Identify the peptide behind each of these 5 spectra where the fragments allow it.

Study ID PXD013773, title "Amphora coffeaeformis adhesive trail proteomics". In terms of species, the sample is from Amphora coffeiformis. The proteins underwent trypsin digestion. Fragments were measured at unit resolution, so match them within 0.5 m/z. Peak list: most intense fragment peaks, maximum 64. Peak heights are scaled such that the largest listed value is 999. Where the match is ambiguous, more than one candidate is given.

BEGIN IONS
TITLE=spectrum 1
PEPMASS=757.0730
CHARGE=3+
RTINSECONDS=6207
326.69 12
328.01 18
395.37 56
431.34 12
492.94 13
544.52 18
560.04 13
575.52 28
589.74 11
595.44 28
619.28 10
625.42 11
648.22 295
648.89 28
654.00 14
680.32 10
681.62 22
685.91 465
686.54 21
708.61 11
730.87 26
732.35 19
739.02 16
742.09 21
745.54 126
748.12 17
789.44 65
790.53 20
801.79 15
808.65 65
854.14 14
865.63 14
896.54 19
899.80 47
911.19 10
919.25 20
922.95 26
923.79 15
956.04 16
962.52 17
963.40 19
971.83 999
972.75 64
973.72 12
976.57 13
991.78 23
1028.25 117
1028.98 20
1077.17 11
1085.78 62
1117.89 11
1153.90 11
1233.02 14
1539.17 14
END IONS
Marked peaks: y8 789.44 | y8++ 395.37 | y12++ 595.44 | y16++ 808.65 | y18++ 922.95 | y19++ 971.83 | y19+++ 648.22 | y20++ 1028.25 | y20+++ 685.91 | y21++ 1085.78 | y8 isotope 790.53
Proposed sequence: VDLPDNLSIIALTN[Deamidated]GRGDGTVK (prob. 0.95)
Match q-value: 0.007
Stretches of unproven order: D5-N6, L7-I10, A11-N14, G15-K22

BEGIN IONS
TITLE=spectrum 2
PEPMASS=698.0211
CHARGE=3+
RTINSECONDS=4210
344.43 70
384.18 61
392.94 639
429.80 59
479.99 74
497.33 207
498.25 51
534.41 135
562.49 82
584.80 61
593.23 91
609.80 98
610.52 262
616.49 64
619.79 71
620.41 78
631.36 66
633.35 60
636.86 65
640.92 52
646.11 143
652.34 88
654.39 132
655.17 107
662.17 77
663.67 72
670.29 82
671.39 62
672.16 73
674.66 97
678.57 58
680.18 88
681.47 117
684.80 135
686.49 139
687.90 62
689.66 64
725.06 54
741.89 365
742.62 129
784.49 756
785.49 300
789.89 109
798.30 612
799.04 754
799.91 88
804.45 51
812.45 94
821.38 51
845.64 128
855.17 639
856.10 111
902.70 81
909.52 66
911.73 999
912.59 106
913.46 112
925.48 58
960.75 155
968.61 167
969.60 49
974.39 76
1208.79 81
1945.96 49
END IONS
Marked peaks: y7 785.49 | y8 913.46 | y10++ 534.41 | y12++ 619.79 | y13++ 684.80 | y14++ 741.89 | y15++ 798.30 | y16++ 855.17 | y17++ 911.73 | b5 497.33 | b6 610.52 | b9 968.61 | b13++ 654.39 | b19 1945.96 | y6-H2O 670.29 | y17-H2O++ 902.70 | b5 isotope 498.25 | b9 isotope 969.60
Proposed sequence: GNVLIIDENGPGKPPDDN[Deamidated]VK (prob. 0.65); or none of these (prob. 0.35)

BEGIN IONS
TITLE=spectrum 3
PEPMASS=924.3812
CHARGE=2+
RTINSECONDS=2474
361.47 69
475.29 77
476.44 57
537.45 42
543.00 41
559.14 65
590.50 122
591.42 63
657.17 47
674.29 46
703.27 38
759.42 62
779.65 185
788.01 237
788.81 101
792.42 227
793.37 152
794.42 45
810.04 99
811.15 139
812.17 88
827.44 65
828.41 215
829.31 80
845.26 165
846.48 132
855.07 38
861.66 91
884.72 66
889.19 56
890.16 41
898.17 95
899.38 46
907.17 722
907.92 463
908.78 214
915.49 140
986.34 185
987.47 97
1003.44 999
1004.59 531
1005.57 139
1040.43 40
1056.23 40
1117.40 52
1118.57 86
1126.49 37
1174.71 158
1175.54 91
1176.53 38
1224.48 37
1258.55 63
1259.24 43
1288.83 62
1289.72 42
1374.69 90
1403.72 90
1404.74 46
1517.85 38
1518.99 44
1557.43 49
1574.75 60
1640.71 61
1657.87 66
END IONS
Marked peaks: y3 361.47 | y4 475.29 | y5 590.50 | y7 792.42 | y9 1003.44 | y10 1117.40 | y11 1174.71 | y13 1403.72 | y14 1517.85 | y14++ 759.42 | y15++ 788.01 | b6 674.29 | b8 845.26 | b12 1258.55 | y9-NH3 986.34 | b6-NH3 657.17 | b8-H2O 827.44 | b8-NH3 828.41 | b11-NH3 1126.49 | a7 703.27 | parent-H2O++ 915.49 | y5 isotope 591.42 | b8-NH3 isotope 829.31 | y9-NH3 isotope 987.47 | y9 isotope 1004.59 | y11 isotope 1175.54 | y13 isotope 1404.74 | y14 isotope 1518.99
Proposed sequence: C[Carbamidomethyl]LGNNN[Deamidated]GNPNSDDNSVR (prob. 0.85); or C[Carbamidomethyl]LGNN[Deamidated]NGNPNSDDNSVR (prob. 0.10)
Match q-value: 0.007
Stretches of unproven order: C1-L2, N5-N6, P9-N10, S11-D12, S15-R17

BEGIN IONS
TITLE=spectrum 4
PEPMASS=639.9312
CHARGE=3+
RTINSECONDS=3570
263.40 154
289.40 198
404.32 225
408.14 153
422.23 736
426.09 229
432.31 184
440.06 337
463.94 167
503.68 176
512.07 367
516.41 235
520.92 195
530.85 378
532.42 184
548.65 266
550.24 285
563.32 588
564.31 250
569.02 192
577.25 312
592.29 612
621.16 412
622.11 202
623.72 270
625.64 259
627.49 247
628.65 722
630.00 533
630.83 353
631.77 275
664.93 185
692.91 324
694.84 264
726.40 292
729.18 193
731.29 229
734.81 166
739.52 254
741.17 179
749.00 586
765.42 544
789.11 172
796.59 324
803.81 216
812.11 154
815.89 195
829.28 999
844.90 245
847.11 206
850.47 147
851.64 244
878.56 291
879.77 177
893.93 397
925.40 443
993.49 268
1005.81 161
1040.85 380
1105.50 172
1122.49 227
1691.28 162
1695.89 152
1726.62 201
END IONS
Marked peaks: y3 422.23 | y5 592.29 | y6 739.52 | y7 796.59 | y8 925.40 | y9++ 520.92 | y10++ 577.25 | y14++ 844.90 | b6 765.42 | b7 878.56 | b7++ 440.06 | b8 993.49 | b9 1122.49 | b13++ 749.00 | b14++ 829.28 | y3-H2O 404.32 | a7 850.47
Proposed sequence: NN[Deamidated]KYDEIDEGM[Oxidation]GLC[Carbamidomethyl]DK (prob. 0.55); or N[Deamidated]NKYDEIDEGM[Oxidation]GLC[Carbamidomethyl]DK (prob. 0.40)

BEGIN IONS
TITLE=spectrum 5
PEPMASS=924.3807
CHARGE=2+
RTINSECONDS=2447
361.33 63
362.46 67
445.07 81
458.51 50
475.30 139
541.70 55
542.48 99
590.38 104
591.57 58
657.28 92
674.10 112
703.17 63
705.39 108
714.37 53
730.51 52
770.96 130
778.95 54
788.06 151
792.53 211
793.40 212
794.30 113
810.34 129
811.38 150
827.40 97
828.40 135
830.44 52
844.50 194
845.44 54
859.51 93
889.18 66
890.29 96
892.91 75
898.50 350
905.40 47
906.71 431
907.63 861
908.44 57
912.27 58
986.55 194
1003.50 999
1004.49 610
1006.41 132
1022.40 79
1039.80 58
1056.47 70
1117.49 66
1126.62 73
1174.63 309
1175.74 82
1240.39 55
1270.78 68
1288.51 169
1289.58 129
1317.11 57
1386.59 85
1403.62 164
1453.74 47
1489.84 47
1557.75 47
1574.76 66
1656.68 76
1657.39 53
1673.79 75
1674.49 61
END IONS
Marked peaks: y3 361.33 | y4 475.30 | y5 590.38 | y6 705.39 | y7 792.53 | y9 1003.50 | y10 1117.49 | y11 1174.63 | y12 1289.58 | y13 1403.62 | y15++ 788.06 | y16++ 844.50 | b10 1056.47 | b16 1673.79 | y9-NH3 986.55 | y13-NH3 1386.59 | b6-NH3 657.28 | b7-NH3 714.37 | b8-H2O 827.40 | b8-NH3 828.40 | b11-NH3 1126.62 | b12-H2O 1240.39 | b16-NH3 1656.68 | y9 isotope 1004.49 | y11 isotope 1175.74
Proposed sequence: C[Carbamidomethyl]LGNNN[Deamidated]GNPNSDDNSVR (prob. 0.85); or C[Carbamidomethyl]LGNN[Deamidated]NGNPNSDDNSVR (prob. 0.10)
Stretches of unproven order: G3-N4, P9-N10, S15-V16